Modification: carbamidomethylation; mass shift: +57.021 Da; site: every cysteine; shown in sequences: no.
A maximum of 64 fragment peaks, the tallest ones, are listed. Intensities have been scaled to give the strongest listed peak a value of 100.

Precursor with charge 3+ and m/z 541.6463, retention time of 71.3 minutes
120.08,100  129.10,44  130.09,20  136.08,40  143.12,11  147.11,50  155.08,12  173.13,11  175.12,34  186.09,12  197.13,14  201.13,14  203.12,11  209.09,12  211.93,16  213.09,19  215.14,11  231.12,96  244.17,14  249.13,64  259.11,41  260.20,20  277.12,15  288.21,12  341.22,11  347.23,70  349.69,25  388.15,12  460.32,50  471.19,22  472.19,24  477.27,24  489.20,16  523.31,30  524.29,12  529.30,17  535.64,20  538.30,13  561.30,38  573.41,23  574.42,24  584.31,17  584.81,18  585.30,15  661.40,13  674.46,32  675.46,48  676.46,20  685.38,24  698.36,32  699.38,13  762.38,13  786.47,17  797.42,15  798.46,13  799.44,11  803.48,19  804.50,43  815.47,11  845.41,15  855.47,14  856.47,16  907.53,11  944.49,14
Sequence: QPVLQIFVHGESLR
Assignment confidence: 99%
Theoretical neutral mass: 1621.8940 Da
Precursor mass error: +14.2 ppm
Matched intensity: 27%
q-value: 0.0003
Protein: Long-chain-fatty-acid--CoA ligase 5 (ACSL5, Q9ULC5)
Taxon: Homo sapiens
Cleavage: one end was not made by the enzyme
What each peak is: 120.08 = imm F, 175.12 = y1, 209.09 = b2-NH3, 288.21 = y2, 341.22 = int(VLQ), 349.69 = y6²⁺, 523.31 = b9-NH3²⁺, 529.30 = y9²⁺, 535.64 = precursor-H2O³⁺, 561.30 = y5, 584.31 = y10-H2O²⁺, 584.81 = y10-NH3²⁺, 661.40 = b6-H2O, 698.36 = y6, 797.42 = y7, 907.53 = b8-H2O, 944.49 = y8

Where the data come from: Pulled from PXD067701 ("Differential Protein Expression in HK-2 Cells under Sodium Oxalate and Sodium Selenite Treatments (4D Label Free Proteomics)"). Organism(s): Homo sapiens. Recorded for this sample: strain: HK-2; material: cells. Enzyme used for proteolysis: trypsin. Instrument: Q Exactive; fragmentation: HCD.